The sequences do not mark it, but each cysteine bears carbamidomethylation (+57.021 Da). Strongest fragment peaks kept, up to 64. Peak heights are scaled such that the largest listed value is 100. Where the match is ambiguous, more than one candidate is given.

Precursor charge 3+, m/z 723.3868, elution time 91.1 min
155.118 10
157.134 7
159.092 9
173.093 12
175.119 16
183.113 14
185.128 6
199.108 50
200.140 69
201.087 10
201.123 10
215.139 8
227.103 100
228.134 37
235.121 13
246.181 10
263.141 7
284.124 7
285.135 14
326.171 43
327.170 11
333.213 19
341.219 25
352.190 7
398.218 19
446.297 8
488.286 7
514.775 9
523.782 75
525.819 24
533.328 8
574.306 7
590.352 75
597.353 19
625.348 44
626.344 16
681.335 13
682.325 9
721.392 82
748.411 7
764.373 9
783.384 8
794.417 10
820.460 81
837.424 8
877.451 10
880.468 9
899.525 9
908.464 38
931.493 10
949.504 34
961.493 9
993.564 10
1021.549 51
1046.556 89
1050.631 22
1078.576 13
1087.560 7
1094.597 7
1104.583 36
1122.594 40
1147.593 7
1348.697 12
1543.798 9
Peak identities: 157.134 -> int AL-CO | 183.113 -> int SL-H2O | 185.128 -> int AL | 199.108 -> int TP | 200.140 -> a2 | 201.123 -> int SL | 215.139 -> y4-NH3++ | 227.103 -> int PE | 228.134 -> b2 | 235.121 -> int HP | 246.181 -> y2 | 284.124 -> int PDA | 285.135 -> int FH | 326.171 -> int PEV | 333.213 -> y3 | 341.219 -> b3 | 352.190 -> y7-H2O++ | 398.218 -> int LFH | 446.297 -> y4 | 488.286 -> b4 | 514.775 -> y10-H2O++ | 523.782 -> y10++ | 533.328 -> y5 | 574.306 -> y11++ | 590.352 -> y6 | 597.353 -> a5 | 625.348 -> b5 | 721.392 -> y7 | 820.460 -> y8 | 837.424 -> b7 | 880.468 -> a8 | 908.464 -> b8 | 931.493 -> y9-H2O | 949.504 -> y9 | 1021.549 -> b9 | 1046.556 -> y10 | 1094.597 -> a10 | 1104.583 -> b10-H2O | 1122.594 -> b10 | 1348.697 -> b12 | 1543.798 -> y15
Peptide: NLLFHPDALTPEVMGSLSVK
Confidence in the match: 50%
Other candidates: NLLFHPDAITPEVMGSLSVK (50%)
I/L variants: identical fragment masses.
Observed mass: 2167.139 Da

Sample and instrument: organism=Myxococcus xanthus DK 1622. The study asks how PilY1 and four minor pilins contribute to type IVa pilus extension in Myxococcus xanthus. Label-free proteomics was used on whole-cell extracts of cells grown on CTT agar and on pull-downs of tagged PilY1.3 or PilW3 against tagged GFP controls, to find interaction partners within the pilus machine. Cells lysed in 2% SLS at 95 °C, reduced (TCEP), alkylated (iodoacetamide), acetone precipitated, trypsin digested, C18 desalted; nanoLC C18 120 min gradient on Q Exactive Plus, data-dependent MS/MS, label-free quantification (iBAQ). Digestion enzyme: trypsin.